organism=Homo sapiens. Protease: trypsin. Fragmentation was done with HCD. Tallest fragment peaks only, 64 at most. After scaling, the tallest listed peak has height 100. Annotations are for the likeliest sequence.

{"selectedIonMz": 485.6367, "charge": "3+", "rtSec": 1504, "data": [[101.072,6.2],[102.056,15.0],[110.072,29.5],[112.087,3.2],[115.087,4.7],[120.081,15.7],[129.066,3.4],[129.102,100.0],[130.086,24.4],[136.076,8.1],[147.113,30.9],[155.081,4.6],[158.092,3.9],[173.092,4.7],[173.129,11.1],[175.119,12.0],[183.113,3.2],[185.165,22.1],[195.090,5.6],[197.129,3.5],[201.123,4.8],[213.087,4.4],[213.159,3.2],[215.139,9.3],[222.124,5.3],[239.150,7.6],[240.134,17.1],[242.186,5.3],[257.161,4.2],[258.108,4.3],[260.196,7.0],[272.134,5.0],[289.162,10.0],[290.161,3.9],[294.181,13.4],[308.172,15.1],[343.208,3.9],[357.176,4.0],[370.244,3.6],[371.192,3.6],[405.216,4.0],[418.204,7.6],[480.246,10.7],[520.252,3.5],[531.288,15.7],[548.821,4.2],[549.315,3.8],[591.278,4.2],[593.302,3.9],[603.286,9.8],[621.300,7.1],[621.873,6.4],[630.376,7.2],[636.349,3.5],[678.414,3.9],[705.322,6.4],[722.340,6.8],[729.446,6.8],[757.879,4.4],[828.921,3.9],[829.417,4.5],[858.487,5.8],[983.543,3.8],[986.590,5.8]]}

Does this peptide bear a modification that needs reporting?
The answer is no.

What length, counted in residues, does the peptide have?
12 residues.

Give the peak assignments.
y1: 147.113
y2: 260.196
y5: 630.376
y6: 729.446
y7: 858.487
y8: 986.590
y10 2+: 621.873
y11 2+: 678.414
b2: 213.159
y1-H2O: 129.102
y1-NH3: 130.086
y2-H2O: 242.186
y9-H2O 2+: 548.821
y9-NH3 2+: 549.315
a2: 185.165
int(VEQ): 357.176
int(LKQ): 370.244
int(EQL): 371.192
imm Q: 101.072
imm E: 102.056

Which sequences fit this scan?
{"VLKQKEVEQLIK": "99%"}